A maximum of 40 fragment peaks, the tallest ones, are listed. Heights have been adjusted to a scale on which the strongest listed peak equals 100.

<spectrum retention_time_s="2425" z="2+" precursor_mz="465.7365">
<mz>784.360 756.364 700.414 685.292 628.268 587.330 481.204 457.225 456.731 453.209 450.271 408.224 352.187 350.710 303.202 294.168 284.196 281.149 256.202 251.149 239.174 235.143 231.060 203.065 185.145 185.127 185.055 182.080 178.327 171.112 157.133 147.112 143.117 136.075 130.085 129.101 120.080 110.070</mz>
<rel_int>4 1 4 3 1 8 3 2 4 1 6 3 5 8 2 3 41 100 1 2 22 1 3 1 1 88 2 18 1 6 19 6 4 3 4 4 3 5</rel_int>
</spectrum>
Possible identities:
1. DDLHFGVK, high, 99%
Mods: none | Matched intensity: 20% | Backbone bonds with an ion: 7 of 7 | From protein: Pyruvate kinase (FGENESH: predicted gene_3.225, A0A0K3CAL1) | Precursor neutral mass: 929.458 Da | Order taken from the database: none
Assigned peaks: 110.07 immonium H, 120.08 immonium F, 129.10 y1-H2O+, 130.09 y1-NH3+, 147.11 y1+, 203.07 a2+, 231.06 b2+, 294.17 y5++, 303.20 y3+, 350.71 y6++, 408.22 y7++, 450.27 y4+, 453.21 a4+, 456.73 precursor-H2O++, 457.23 precursor-NH3++, 481.20 b4+, 587.33 y5+, 628.27 b5+, 685.29 b6+, 700.41 y6+, 756.36 a7+, 784.36 b7+

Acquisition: Species listed for the study: Yarrowia lipolytica and Rhodotorula toruloides. Recorded for this sample: strain: IFO0880; material: cells; method: label-free data-dependent acquisition, Orbitrap Fusion Lumos. Protease for the digest: trypsin. Peptides were fragmented with HCD.